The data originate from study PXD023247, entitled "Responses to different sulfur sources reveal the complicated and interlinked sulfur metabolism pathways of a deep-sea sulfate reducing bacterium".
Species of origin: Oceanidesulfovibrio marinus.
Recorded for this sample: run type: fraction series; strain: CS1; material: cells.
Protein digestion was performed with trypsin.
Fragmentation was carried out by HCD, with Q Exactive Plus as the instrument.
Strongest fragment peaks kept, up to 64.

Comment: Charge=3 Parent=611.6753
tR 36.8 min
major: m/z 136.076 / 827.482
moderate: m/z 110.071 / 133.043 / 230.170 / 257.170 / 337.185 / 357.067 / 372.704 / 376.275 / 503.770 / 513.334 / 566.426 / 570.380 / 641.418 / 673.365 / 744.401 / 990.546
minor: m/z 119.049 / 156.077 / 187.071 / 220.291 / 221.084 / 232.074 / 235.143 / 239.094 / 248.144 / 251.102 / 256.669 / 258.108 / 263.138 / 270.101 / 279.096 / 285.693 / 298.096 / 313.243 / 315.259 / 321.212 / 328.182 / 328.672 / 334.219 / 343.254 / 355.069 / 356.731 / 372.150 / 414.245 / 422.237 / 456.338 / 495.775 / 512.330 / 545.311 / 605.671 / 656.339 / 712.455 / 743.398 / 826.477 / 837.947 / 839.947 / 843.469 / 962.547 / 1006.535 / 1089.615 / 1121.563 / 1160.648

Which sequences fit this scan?
(tmt)-LINAADYVAC(cam)HK(tmt)
Probability: 99%

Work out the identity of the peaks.
mz,ion
136.076,imm Y
827.482,b6
376.275,y1
744.401,y4
513.334,y2
257.170,y2 2+
673.365,y3
990.546,b7
230.170,cleaved tag
372.704,y4 2+
337.185,y3 2+
110.071,imm H
641.418,b4
570.380,b3
503.770,y6 2+
133.043,imm C(cam)
456.338,b2
843.469,y5
343.254,b1
712.455,b5
1089.615,b8
422.237,y5 2+
1160.648,b9
251.102,int DY-CO
235.143,int YV-CO
328.672,y3-NH3 2+
258.108,int AAD
605.671,p-H2O 3+
187.071,int AD
962.547,a7
315.259,a1
263.138,int YV
298.096,int C(cam)H
232.074,int AC(cam)
279.096,int DY
656.339,y3-NH3
1121.563,y7
372.150,int NAAD
270.101,int C(cam)H-CO
1006.535,y6

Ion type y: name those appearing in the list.
y1, y2, y3, y4, y5, y6 and y7.

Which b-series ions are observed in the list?
b1, b2, b3, b4, b5, b6, b7, b8 and b9.